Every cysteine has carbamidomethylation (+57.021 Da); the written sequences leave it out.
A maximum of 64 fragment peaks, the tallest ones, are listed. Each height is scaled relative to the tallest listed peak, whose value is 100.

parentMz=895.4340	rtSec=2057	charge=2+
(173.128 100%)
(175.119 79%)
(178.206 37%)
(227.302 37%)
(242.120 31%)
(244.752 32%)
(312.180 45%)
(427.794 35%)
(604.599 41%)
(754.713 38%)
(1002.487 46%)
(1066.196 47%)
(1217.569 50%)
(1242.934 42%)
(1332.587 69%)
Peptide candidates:
1. SLGSIDNTNNEEILDR (90%)
Elemental formula: C72H120N22O31; Calculated monoisotopic mass: 1788.8490 Da; Matched intensity: 47%; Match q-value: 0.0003; Protein's organism: Saccharomyces cerevisiae; Residues the ladder does not order: S1-I5, N7-T8, N9-D15
Peaks accounted for:
m/z 175.119: y1
m/z 1002.487: y8
m/z 1217.569: y10
m/z 1332.587: y11
m/z 173.128: a2

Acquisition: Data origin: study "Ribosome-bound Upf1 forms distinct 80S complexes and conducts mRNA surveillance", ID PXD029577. Taxonomy: Saccharomyces cerevisiae. RNase I-digested lysates; anti-FLAG immunopurification of ribosomes; sucrose cushion pelleting; short SDS-PAGE, in-gel trypsin digestion; nanoLC C18 reversed-phase, 60 min gradient; data-dependent HCD MS/MS on Orbitrap Fusion Lumos or Q Exactive. Recorded for this sample: method: Orbitrap Fusion Lumos, C-terminal FLAG tag dataset. Protease: trypsin.